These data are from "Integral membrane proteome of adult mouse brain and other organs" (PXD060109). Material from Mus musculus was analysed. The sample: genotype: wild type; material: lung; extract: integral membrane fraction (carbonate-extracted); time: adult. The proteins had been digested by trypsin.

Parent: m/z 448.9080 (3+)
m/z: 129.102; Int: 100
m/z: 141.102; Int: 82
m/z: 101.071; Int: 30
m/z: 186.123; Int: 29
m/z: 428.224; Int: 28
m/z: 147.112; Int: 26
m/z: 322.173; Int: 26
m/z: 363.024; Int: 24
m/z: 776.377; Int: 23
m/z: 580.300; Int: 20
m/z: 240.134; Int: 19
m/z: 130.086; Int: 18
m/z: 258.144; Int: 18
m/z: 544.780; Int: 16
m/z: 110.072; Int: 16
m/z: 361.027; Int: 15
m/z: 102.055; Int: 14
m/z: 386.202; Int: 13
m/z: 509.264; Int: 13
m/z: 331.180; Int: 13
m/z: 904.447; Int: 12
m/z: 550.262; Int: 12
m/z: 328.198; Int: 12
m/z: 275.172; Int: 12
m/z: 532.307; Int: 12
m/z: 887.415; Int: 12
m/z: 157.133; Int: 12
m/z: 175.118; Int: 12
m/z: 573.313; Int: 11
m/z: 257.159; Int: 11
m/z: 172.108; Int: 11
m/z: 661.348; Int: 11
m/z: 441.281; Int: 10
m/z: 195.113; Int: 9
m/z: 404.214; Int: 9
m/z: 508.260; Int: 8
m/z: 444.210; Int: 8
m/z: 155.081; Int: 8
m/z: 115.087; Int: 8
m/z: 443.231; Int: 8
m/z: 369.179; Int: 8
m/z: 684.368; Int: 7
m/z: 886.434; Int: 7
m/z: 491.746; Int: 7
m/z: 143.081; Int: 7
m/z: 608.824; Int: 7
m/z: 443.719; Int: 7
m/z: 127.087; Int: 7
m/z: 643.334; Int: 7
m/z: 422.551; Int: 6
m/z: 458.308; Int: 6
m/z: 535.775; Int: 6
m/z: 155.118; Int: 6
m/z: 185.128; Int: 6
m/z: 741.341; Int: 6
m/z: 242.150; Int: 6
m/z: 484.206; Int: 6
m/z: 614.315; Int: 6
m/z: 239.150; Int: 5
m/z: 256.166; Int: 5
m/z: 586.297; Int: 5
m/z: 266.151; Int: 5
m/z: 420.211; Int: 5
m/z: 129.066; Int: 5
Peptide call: (+57.02)-KAALQDEKEQK
Conf.: likely
Other candidates: K(+57.02)AALQDEKEQK [unlikely]
From protein: Cytochrome P450 4B1 (Cyp4b1, Q64462)
Organism: Mus musculus
Measured neutral mass: 1343.702 Da
Peaks accounted for (first sequence): Imm-Q at 101.071, Imm-E at 102.055, internal AA-CO at 115.087, y1-H2O at 129.102, y1-NH3 at 130.086, internal AA at 143.081, y1 at 147.112, internal AL-CO at 157.133, internal AL at 185.128, b1 at 186.123, b2-H2O at 239.150, b2-NH3 at 240.134, internal LQ at 242.150, internal AAL at 256.166, b2 at 257.159, y2-NH3 at 258.144, y2 at 275.172, y5-H2O++ at 322.173, b3 at 328.198, y5++ at 331.180, y3-H2O at 386.202, y3 at 404.214, b4 at 441.281, prec-NH3+++ at 443.231, y7-H2O++ at 443.719, y7-NH3++ at 444.210, y8++ at 509.264, y4 at 532.307, b9++ at 535.775, y9++ at 544.780, y10++ at 580.300, y5-H2O at 643.334, y5 at 661.348, b6 at 684.368, y6 at 776.377, y7-H2O at 886.434, y7-NH3 at 887.415, y7 at 904.447